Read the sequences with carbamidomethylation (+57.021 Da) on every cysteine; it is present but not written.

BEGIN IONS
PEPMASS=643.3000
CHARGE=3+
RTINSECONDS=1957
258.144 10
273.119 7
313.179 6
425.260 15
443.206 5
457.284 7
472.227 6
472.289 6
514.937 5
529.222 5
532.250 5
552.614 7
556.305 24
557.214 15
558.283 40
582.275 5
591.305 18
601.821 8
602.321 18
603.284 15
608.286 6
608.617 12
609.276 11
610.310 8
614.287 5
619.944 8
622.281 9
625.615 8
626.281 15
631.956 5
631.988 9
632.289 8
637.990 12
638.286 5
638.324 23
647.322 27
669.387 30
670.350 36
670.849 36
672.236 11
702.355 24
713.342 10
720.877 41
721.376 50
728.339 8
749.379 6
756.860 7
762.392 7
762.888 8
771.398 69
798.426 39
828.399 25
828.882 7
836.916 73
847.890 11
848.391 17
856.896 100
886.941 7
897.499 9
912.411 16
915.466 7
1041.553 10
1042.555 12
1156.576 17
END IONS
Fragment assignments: b3 (273.119) | y3 (425.260) | y4 (556.305) | b12-NH3++ (557.214) | y17+++ (614.287) | y11-H2O++ (638.324) | y11++ (647.322) | y5 (669.387) | y6 (798.426) | y16-H2O++ (847.890) | y16-NH3++ (848.391) | y16++ (856.896) | y7 (897.499) | y17-NH3++ (912.411) | y9 (1041.553) | y9 isotope (1042.555) | y10 (1156.576)
Leading candidate: SQGGSSMHDGSVELMIHR
Posterior probability: 0.99
Chemical formula: C77H126N26O28S2; Theoretical neutral mass: 1926.8676 Da; Precursor error: +5.5 ppm; Matched intensity: 35%; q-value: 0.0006; Precursor neutral mass: 1926.878 Da

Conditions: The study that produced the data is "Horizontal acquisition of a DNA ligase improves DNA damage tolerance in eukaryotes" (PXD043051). Organism of origin: Adineta vaga. Experimental condition: material: whole animal soluble protein extract. Proteolytic enzyme: trypsin. The instrument used was timsTOF Pro.